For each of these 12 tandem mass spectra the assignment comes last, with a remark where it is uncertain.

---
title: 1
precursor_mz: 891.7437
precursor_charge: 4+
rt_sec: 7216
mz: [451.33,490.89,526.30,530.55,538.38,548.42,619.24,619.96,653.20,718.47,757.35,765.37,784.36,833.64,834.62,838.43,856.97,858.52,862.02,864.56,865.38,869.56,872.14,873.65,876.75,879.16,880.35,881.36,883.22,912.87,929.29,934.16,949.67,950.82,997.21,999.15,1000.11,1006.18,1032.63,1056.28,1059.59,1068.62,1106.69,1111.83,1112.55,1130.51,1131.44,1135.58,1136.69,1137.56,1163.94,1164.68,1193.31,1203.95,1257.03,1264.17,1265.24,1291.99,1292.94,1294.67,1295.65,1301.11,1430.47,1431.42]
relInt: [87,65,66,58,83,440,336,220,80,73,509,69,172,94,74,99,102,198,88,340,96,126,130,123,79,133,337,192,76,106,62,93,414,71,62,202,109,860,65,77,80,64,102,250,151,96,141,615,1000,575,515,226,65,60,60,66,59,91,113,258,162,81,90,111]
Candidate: [TMTpro]-EAMEDGEIDGNK[TMTpro]VTLDWAK[TMTpro]PK[TMTpro] as its M+1 isotope
Posterior probability: 0.40
Other candidates: [TMTpro]-EAMEDGEIDGN[Deamidated]K[TMTpro]VTLDWAK[TMTpro]PK[TMTpro] (prob. 0.30); other (prob. 0.30)
Precursor neutral mass: 3562.946 Da (M+1 peak)
Matched peaks for the leading candidate: y1 at 451.33, y3^2 at 490.89, y4^2 at 526.30, y2 at 548.42, y12^3 at 757.35, b4 at 765.37, y8^2 at 784.36, y9^2 or y14^3 at 833.64, b5 at 880.35, b5 iso1 at 881.36, b12^2 at 949.67, b13^2 at 999.15, b19^3 at 1006.18, y12^2 at 1135.58, b16^2 at 1163.94, b17^2 at 1257.03, b18^2 at 1291.99, b9 at 1294.67, b9 iso1 at 1295.65

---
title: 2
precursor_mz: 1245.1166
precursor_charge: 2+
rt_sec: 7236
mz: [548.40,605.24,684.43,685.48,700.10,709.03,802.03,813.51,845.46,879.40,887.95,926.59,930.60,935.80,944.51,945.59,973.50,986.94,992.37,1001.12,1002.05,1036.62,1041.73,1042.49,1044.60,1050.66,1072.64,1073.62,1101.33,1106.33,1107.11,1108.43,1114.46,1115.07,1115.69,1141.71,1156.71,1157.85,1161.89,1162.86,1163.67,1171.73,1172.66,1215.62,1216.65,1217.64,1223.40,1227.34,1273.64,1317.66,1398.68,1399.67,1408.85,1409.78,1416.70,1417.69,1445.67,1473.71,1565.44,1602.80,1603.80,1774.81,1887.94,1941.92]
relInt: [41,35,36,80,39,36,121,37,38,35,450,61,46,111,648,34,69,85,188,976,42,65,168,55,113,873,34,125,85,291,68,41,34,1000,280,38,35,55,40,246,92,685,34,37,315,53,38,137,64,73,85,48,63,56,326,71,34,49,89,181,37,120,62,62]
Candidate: unknown
Precursor neutral mass: 2488.219 Da

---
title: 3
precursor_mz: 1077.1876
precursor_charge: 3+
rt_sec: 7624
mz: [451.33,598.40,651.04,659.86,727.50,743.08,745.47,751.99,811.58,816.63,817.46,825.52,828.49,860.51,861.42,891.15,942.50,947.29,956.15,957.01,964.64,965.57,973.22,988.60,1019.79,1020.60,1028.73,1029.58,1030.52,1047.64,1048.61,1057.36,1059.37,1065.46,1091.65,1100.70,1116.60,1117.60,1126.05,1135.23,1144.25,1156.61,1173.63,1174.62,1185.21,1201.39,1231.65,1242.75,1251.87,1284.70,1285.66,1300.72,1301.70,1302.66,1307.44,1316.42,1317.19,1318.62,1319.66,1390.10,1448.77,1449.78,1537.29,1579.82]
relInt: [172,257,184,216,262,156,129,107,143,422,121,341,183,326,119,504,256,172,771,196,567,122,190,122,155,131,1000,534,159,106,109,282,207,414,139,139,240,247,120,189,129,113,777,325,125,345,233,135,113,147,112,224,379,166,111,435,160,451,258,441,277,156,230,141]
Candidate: [TMTpro]-FGHVDQENSPSFMFQGSSNTEFK[TMTpro] as its M+1 isotope
Posterior probability: 0.85
Other candidates: other (prob. 0.15)
Theoretical neutral mass: 3227.5479 Da
Explained intensity: 83%
Protein: E3 SUMO-protein ligase RanBP2 (RANBP2, P49792)
Precursor neutral mass: 3228.541 Da (M+1 peak)
Order taken from the database: F1-V4, P10-S11
Matched peaks: y1 at 451.33, y2 at 598.40, b9^2 at 659.86, y3 at 727.50, b11-H2O^2 at 743.08, b4 at 745.47, b11^2 at 751.99, b12-H2O^2 at 816.63, b12^2 at 825.52, y4 at 828.49, b5 at 860.51, b5 iso1 at 861.42, b13^2 at 891.15, y5 at 942.50, y14^2 at 956.15, b14^2 at 964.64, b6 at 988.60, b15^2 at 1028.73, y6 at 1029.58, y6 iso1 at 1030.52, y16-H2O^2 at 1047.64, b16^2 at 1057.36, b17-H2O^2 at 1091.65, b17^2 at 1100.70, y7 at 1116.60, b7 at 1117.60, b18-H2O^2 at 1135.23, b18^2 at 1144.25, y8-NH3 at 1156.61, y8 at 1173.63, y8 iso1 at 1174.62, y18^2 at 1185.21, b19^2 at 1201.39, b8 at 1231.65, y19^2 or b20-H2O^2 at 1242.75, b20^2 at 1251.87, y9-NH3 at 1284.70, y9-NH3 iso1 at 1285.66, b9-H2O at 1300.72, y9 at 1301.70, y9 iso1 at 1302.66, b21^2 at 1316.42, b9 at 1318.62, b9 iso1 at 1319.66, b22^2 at 1390.10, y10 at 1448.77, y10 iso1 at 1449.78, y11 at 1579.82

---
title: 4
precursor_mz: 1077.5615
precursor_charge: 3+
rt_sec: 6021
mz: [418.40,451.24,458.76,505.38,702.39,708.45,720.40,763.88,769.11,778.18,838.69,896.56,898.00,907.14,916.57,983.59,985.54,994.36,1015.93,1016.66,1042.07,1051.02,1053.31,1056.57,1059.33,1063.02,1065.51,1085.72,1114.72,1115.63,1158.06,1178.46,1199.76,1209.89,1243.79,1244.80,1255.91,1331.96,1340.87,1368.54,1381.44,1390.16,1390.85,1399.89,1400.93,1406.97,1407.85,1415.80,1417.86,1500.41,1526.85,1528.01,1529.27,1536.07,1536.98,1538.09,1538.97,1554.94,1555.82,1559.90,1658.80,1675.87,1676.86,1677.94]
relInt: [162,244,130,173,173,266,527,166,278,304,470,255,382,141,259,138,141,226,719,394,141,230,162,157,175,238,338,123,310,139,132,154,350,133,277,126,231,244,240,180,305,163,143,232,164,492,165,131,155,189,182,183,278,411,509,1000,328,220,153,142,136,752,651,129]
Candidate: [TMTpro]-LSSQPVVVESSHPYTDDTSTSGTVK[TMTpro] as its M+1 isotope
Posterior probability: 0.99
Theoretical neutral mass: 3228.6647 Da
Explained intensity: 60%
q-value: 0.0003
Protein: E3 ubiquitin-protein ligase HERC2 (HERC2, O95714)
Precursor neutral mass: 3229.663 Da (M+1 peak)
Order taken from the database: S3-Q4, P5-V6, P13-Y14, T15-D16, D17-T18, T20-S21, G22-T23
Matched peaks: b1 at 418.40, y1 at 451.24, b2 at 505.38, b4-H2O at 702.39, y4 at 708.45, b4 at 720.40, b12-H2O^2 at 769.11, b12^2 at 778.18, y13^2 at 838.69, y6 at 896.56, y14-H2O^2 at 898.00, y14^2 at 907.14, b6 at 916.57, y7 at 983.59, y16^2 at 994.36, b16^2 at 1015.93, b8 at 1114.72, b8 iso1 at 1115.63, y19^2 at 1158.06, y9 at 1199.76, b9 at 1243.79, b9 iso1 at 1244.80, y21^2 at 1255.91, b23^2 at 1340.87, b24-H2O^2 at 1381.44, b24^2 at 1390.16, b11-H2O at 1399.89, b11-H2O iso1 at 1400.93, y24^2 at 1406.97, y11 at 1415.80, b11 at 1417.86, b12 at 1554.94, b12 iso1 at 1555.82, y13-NH3 at 1658.80, y13 at 1675.87, y13 iso1 at 1676.86

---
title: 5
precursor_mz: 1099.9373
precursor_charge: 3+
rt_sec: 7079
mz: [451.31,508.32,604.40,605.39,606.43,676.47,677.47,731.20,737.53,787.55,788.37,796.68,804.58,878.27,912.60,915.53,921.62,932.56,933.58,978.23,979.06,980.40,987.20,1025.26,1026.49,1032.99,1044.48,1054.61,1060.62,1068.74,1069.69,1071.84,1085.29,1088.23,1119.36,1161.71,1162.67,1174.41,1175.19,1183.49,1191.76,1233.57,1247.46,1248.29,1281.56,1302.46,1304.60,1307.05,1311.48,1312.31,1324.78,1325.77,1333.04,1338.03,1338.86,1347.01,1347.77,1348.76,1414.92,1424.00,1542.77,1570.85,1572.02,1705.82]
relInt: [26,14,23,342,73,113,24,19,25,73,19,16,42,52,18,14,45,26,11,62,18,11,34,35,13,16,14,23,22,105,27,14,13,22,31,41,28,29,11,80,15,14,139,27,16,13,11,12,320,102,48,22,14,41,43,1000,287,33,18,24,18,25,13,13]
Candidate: [TMTpro]-K[TMTpro]PQTVAASSIYSMYTQQQAPGK[TMTpro] as its M+1 isotope
Posterior probability: 0.85
Other candidates: other (prob. 0.15)
Theoretical neutral mass: 3295.8056 Da
Explained intensity: 72%
Protein: Apoptosis-stimulating of p53 protein 2 (TP53BP2, Q13625)
Precursor neutral mass: 3296.790 Da (M+1 peak)
Order taken from the database: P2-Y11, P20-G21
Matched peaks: y1 at 451.31, y3 at 605.39, y3 iso1 at 606.43, y4 at 676.47, y4 iso1 at 677.47, b1 at 737.53, y5-NH3 at 787.55, y5-NH3 iso1 at 788.37, y5 at 804.58, b11^2 at 878.27, b12^2 at 921.62, y6 at 932.56, y6 iso1 at 933.58, b13-H2O^2 at 978.23, b13^2 at 987.20, y7 at 1060.62, b14^2 at 1068.74, b15^2 at 1119.36, y8 at 1161.71, b16^2 at 1183.49, b17^2 at 1247.46, b18^2 at 1311.48, y9 at 1324.78, y9 iso1 at 1325.77, b19^2 at 1347.01, b21^2 at 1424.00

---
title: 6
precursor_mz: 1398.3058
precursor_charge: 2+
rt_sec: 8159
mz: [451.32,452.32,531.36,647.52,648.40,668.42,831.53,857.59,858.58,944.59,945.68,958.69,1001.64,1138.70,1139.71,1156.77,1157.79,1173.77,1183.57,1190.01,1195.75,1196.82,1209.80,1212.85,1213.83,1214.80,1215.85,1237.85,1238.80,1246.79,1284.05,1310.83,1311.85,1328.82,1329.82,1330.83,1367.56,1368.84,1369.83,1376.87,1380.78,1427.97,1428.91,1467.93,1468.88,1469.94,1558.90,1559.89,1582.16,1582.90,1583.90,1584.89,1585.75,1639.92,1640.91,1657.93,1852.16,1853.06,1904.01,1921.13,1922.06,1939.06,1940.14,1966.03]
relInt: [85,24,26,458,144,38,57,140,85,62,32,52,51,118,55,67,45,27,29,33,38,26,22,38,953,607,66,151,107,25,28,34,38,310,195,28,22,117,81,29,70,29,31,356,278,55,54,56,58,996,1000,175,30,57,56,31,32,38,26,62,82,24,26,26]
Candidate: [TMTpro]-LLHYLGHVMVN[Deamidated]GPTTPIPVK[TMTpro]
Posterior probability: 0.99
Theoretical neutral mass: 2794.6065 Da
Explained intensity: 89%
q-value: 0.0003
Protein: Pyruvate carboxylase, mitochondrial (PC, P11498)
Precursor neutral mass: 2794.597 Da
Order taken from the database: L1-L2, P13-T14, P16-I17, P18-V19
Matched peaks: y1 at 451.32, y1 iso1 at 452.32, b2 at 531.36, y3 at 647.52, y3 iso1 at 648.40, b3 at 668.42, b4 at 831.53, y5 at 857.59, y5 iso1 at 858.58, b5 at 944.59, b5 iso1 at 945.68, y6 at 958.69, b6 at 1001.64, b7 at 1138.70, y8 at 1156.77, y8 iso1 at 1157.79, y9-H2O at 1195.75, a8 at 1209.80, y9 at 1213.83, y9 iso1 at 1214.80, b8 at 1237.85, b8 iso1 at 1238.80, y10-H2O at 1310.83, y10-NH3 at 1311.85, y10 at 1328.82, y10 iso1 at 1329.82, b9 at 1368.84, b9 iso1 at 1369.83, y11 at 1427.97, y11 iso1 at 1428.91, b10 at 1467.93, b10 iso1 at 1468.88, y12 at 1558.90, y12 iso1 at 1559.89, b11 at 1582.90, b11 iso1 at 1583.90, b12 at 1639.92, y13 at 1657.93, y15 at 1852.16, y15 iso1 at 1853.06, b15-H2O at 1921.13, b15-NH3 at 1922.06, b15 at 1939.06, b15 iso1 at 1940.14

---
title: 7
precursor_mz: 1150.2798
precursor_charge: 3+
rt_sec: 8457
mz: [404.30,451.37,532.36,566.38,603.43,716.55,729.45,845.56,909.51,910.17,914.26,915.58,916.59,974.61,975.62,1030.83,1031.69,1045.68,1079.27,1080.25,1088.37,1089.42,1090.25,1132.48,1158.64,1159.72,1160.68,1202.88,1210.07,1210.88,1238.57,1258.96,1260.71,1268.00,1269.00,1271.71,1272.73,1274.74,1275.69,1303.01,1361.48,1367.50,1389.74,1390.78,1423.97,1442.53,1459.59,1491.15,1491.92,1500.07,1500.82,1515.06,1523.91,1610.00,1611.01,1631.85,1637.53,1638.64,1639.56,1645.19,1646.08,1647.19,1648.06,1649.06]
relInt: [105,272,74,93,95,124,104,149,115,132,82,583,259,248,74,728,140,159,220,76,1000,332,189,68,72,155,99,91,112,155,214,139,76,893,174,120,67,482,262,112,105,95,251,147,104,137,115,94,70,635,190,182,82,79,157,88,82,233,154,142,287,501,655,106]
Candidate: [TMTpro]-VQALEEANN[Deamidated]DLENK[TMTpro]IQDWYDK[TMTpro]
Posterior probability: 0.80
Other candidates: [TMTpro]-VQALEEAN[Deamidated]NDLENK[TMTpro]IQDWYDK[TMTpro] (prob. 0.15)
Protein: Keratin, type I cytoskeletal 9 (KRT9, P35527)
Precursor neutral mass: 3447.818 Da
Matched peaks for the leading candidate: b1 at 404.30, y1 at 451.37, b2 at 532.36, y2 at 566.38, b3 at 603.43, b4 at 716.55, y3 at 729.45, b5 at 845.56, y4 at 915.58, y4 iso1 at 916.59, b6 at 974.61, b6 iso1 at 975.62, y11^2 at 1030.83, b7 at 1045.68, y12-H2O^2 at 1079.27, y12^2 at 1088.37, y6 at 1158.64, b8 at 1159.72, b8 iso1 at 1160.68, y14^2 at 1202.88, b16^2 at 1210.07, y15^2 at 1238.57, b17-H2O^2 at 1258.96, b17^2 at 1268.00, y7 at 1271.71, y7 iso1 at 1272.73, b9 at 1274.74, b9 iso1 at 1275.69, y16^2 at 1303.01, y17^2 at 1367.50, b10 at 1389.74, b10 iso1 at 1390.78, y18^2 at 1423.97, b19^2 at 1442.53, y19^2 at 1459.59, b20^2 at 1500.07, b12 at 1631.85

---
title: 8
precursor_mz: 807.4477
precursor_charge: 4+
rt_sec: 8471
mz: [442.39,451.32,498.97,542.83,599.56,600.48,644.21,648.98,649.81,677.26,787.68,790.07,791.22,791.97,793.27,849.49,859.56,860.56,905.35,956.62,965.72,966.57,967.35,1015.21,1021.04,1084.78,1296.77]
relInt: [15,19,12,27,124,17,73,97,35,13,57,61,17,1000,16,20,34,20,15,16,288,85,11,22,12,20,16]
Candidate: [TMTpro]-NVLLDPQLVPGGGASEMAVAHALTEK[TMTpro] as its M+1 isotope
Posterior probability: 0.55
Other candidates: other (prob. 0.45)
Precursor neutral mass: 3225.762 Da (M+1 peak)
Matched peaks: y1 at 451.32, b7^2 at 542.83, b8^2 at 599.56, y17^3 at 644.21, b9^2 at 648.98, y21^3 at 790.07, b5 at 859.56, b5 iso1 at 860.56, b6 at 956.62, y17^2 at 965.72, y18^2 at 1015.21, b7 at 1084.78, b9 at 1296.77

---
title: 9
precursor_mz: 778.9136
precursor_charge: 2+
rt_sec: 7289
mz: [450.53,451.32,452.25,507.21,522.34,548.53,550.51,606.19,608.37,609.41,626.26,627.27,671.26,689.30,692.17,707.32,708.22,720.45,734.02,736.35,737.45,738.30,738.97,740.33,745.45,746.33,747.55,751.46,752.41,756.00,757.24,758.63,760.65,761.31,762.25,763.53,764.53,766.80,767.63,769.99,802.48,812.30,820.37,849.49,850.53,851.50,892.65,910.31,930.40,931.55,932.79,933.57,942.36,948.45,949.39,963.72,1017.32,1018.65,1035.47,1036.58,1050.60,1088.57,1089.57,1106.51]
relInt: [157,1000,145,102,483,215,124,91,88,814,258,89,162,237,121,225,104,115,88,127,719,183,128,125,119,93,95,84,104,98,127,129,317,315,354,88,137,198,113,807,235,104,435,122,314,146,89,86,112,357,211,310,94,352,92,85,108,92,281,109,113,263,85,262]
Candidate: EDFDSLLQSAK[TMTpro]
Posterior probability: 0.99
Theoretical neutral mass: 1555.8054 Da
Explained intensity: 53%
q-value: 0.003
Protein: Amino acid transporter heavy chain SLC3A2 (SLC3A2, P08195)
Precursor neutral mass: 1555.813 Da
Order taken from the database: E1-D4
Matched peaks: y1 at 451.32, y1 iso1 at 452.25, b4 at 507.21, y2 at 522.34, y3 at 609.41, b6-H2O at 689.30, b6 at 707.32, b6 iso1 at 708.22, y4-NH3 at 720.45, y4 at 737.45, y4 iso1 at 738.30, parent-H2O^2 at 769.99, b7 at 820.37, y5 at 850.53, y5 iso1 at 851.50, b8-H2O at 930.40, b8 at 948.45, b8 iso1 at 949.39, y6 at 963.72, b9 at 1035.47, b9 iso1 at 1036.58, y7 at 1050.60, b10 at 1106.51

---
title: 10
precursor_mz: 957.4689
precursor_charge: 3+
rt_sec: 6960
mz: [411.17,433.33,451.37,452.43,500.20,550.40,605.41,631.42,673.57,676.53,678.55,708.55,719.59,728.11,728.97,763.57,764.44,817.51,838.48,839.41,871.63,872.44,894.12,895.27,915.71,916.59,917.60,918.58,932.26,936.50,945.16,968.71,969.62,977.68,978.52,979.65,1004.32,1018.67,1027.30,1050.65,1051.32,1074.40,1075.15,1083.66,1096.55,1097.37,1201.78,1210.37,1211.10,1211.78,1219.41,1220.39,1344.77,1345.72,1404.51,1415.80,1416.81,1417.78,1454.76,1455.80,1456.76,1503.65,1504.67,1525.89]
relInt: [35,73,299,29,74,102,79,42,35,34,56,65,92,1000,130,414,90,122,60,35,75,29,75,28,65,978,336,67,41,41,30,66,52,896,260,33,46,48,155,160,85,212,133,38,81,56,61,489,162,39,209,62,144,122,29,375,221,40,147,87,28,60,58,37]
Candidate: [TMTpro]-QPTWVPDSEAPNC[Carbamidomethyl]MNC[Carbamidomethyl]QVK[TMTpro] as its M+1 isotope
Posterior probability: 0.80
Other candidates: other (prob. 0.20)
Precursor neutral mass: 2869.385 Da (M+1 peak)
Matched peaks: y1 at 451.37, y1 iso1 at 452.43, y2 at 550.40, b3 at 631.42, y3 at 678.55, b10^2 at 708.55, y9-NH3^2 at 719.59, y9^2 at 728.11, y10^2 at 763.57, b4 at 817.51, y4 at 838.48, y4 iso1 at 839.41, y12^2 at 871.63, b13^2 at 894.12, b5 at 916.59, b5 iso1 at 917.60, y14^2 at 977.68, y15^2 at 1027.30, y6 at 1083.66, b16^2 at 1096.55, b18^2 at 1210.37, y18^2 at 1219.41, b9 at 1344.77, b9 iso1 at 1345.72, b10 at 1415.80, b10 iso1 at 1416.81, y9 at 1454.76, y9 iso1 at 1455.80, y10 at 1525.89

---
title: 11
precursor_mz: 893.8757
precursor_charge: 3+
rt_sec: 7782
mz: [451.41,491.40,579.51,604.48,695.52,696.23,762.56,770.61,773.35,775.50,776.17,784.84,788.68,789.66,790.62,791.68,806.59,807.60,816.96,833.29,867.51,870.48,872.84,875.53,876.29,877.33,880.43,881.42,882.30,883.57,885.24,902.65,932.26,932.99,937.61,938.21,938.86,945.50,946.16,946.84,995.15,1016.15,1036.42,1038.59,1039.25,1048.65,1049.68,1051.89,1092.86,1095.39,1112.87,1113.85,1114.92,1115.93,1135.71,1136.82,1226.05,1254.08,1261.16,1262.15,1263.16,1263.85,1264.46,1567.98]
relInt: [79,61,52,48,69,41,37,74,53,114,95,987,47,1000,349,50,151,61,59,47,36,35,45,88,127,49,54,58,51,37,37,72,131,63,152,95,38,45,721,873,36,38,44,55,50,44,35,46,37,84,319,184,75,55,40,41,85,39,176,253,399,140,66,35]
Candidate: [TMTpro]-WLSDNQSK[TMTpro]PLIPLQK[TMTpro]
Posterior probability: 0.99
Theoretical neutral mass: 2678.5941 Da
Explained intensity: 51%
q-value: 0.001
Protein: Erbin (ERBIN, Q96RT1)
Precursor neutral mass: 2678.605 Da
Order taken from the database: S3-D4, N5-Q6, P12-L13
Matched peaks: y1 at 451.41, b1 at 491.40, y2 at 579.51, b2 at 604.48, y8^2 at 773.35, b8-H2O^2 at 775.50, b8^2 at 784.84, y4 at 789.66, y4 iso1 at 790.62, b4 at 806.59, b9^2 at 833.29, b11^2 at 946.16, b6 at 1048.65, b6 iso1 at 1049.68, y14^2 at 1095.39, y7 at 1112.87, y7 iso1 at 1113.85, b7 at 1135.71, b8 at 1567.98

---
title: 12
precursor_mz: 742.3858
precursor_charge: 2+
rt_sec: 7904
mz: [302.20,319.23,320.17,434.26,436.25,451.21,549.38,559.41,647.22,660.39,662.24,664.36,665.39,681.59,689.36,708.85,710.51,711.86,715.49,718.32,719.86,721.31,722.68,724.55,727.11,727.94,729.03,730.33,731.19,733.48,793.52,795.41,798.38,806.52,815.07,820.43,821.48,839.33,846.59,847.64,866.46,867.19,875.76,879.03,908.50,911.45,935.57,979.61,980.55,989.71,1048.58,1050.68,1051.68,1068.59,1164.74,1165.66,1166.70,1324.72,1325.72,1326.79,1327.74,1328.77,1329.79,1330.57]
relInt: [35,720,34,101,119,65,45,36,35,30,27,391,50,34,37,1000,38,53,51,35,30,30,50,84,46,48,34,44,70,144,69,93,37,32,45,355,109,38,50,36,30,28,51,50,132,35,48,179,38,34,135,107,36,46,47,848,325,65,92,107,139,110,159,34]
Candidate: [TMTpro]-MIDMLAAN[Deamidated]SGR
Posterior probability: 0.99
Theoretical neutral mass: 1482.7495 Da
Explained intensity: 56%
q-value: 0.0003
Protein: Probable ATP-dependent RNA helicase DDX46 (DDX46, Q7L014)
Precursor neutral mass: 1482.757 Da
Order taken from the database: S9-R11
Matched peaks: y3-NH3 at 302.20, y3 at 319.23, y4 at 434.26, b1 at 436.25, b2 at 549.38, b3 at 664.36, b3 iso1 at 665.39, y7 at 689.36, parent-H2O^2 at 733.48, b4 at 795.41, y8 at 820.43, y8 iso1 at 821.48, b5 at 908.50, y9 at 935.57, b6 at 979.61, b6 iso1 at 980.55, y10 at 1048.58, b7 at 1050.68, b7 iso1 at 1051.68, b8 at 1165.66, b8 iso1 at 1166.70

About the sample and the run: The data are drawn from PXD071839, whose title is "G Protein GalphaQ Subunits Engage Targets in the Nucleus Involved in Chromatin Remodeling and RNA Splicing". The sample was obtained from Homo sapiens. Proximity labeling screen to identify signaling partners of the G protein alpha subunit Galphaq in HEK293A cells using TurboID fused to wild-type or constitutively active (Q209L) Galphaq, with a plasma membrane-targeted TurboID-CaaX as a non-specific control, each in triplicate. Biotinylated proteins were captured by streptavidin and quantified by TMT10plex multiplexed LC-MS/MS. Sample details: strain: HEK293A; material: cells; extract: streptavidin pulldown of biotinylated proteins; multiplexed conditions: Galphaq(Q209L)-TurboID, Galphaq(wild type)-TurboID, TurboID-CaaX control. Digestion: trypsin. Fragmentation by CID; spectra measured on Orbitrap Fusion. Fragments were measured at unit resolution, so match them within 0.5 m/z.